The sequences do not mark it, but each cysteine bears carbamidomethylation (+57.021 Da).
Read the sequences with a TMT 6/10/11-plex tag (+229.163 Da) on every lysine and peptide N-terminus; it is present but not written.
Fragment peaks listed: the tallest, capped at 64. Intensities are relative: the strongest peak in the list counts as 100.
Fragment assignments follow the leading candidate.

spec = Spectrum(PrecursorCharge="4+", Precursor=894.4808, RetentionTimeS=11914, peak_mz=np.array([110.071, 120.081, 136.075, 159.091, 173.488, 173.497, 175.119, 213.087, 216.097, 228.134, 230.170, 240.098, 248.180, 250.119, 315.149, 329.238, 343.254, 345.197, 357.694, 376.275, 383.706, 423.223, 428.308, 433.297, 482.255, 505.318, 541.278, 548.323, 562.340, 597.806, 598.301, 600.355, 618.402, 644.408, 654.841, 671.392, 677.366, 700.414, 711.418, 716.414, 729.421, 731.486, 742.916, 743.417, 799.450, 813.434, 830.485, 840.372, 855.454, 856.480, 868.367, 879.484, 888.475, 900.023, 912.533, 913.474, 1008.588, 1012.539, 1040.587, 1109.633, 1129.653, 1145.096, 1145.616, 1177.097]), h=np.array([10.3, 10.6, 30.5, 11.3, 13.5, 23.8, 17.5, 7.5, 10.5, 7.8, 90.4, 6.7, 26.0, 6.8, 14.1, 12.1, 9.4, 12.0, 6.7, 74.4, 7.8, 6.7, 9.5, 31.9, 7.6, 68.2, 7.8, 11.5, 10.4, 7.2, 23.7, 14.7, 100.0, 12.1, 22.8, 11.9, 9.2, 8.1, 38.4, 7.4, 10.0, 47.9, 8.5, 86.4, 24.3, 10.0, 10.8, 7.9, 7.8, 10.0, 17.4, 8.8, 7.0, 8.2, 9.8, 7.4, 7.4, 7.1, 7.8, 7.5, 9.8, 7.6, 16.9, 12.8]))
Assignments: 376.275 [y1] | 505.318 [y2] | 618.402 [y3] | 731.486 [y4] | 1008.588 [y6] | 1109.633 [y7] | 345.197 [b1] | 482.255 [b2] | 315.149 [b3^2] | 855.454 [b5] | 743.417 [b8^2] | 1177.097 [b17^2] | 216.097 [int. TN] | 423.223 [int. PPLD] | 110.071 [imm(H)] | 136.075 [imm(Y)] | 159.091 [imm(W)] | 230.170 [tag ion]
Peptide call: DHM(+15.99)IISWKPPLDDGGSEITNYIIEK (very high)
Molecular formula: C153[13C]12H259N34[15N]3O48S
Calculated mass: 3573.8998 Da
Precursor mass error: -1.6 ppm
Matched intensity: 51%
Cleavages seen: 12 of 24
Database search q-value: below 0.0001
Measured neutral mass: 3573.894 Da
Order taken from the database: S6-K8, P9-E17, N20-Y21

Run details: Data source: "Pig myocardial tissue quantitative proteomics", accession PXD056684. Sample origin: Sus scrofa domesticus. Sample details: strain: Large White; material: myocardial tissue. Digestion was done with trypsin. MS instrument: Orbitrap Fusion | fragmentation: HCD.